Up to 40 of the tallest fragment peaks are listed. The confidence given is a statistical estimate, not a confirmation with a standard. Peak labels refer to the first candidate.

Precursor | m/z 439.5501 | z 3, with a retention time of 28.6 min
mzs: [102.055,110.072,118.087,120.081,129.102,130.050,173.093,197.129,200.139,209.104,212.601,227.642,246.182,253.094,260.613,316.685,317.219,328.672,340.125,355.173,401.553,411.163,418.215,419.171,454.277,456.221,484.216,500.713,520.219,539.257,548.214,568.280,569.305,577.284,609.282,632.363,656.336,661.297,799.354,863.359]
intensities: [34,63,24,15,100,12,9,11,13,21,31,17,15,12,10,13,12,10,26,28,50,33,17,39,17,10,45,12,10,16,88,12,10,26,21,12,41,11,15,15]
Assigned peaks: b4 (548.21); immonium H (110.07); b4-CH4SO (484.22); y6 (656.34); b3 (419.17); immonium E (102.06); int(SDHA) (411.16); b3-CH4SO (355.17); int(SDH) (340.13); y1 (118.09); y4++ (227.64); parent-CH4SO+++ (418.22); y4 (454.28); b7-CH4SO (799.35); b7 (863.36); y2 (246.18); y3 (317.22); b8++ (500.71); b5 (661.30); a4 (520.22); y6++ (328.67); y5 (569.31)
Proposed peptides:
1) RM(+15.99)DEISDHAKV	99%
Elemental formula: C53H89N17O20S | Calculated mass: 1315.6190 Da | Share of listed intensity explained: 60% | Bond coverage: 8 of 10 | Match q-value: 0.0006 | Taxon: Homo sapiens | Observed mass: 1315.628 Da

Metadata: Derived from Homo sapiens. The sample: strain: HAP1; material: cultured cells; extract: HLA class I immunopeptides (W6/32 immunoprecipitation). No protease step here; the peptides were measured undigested. Fragmentation by HCD; spectra measured on Q Exactive HF.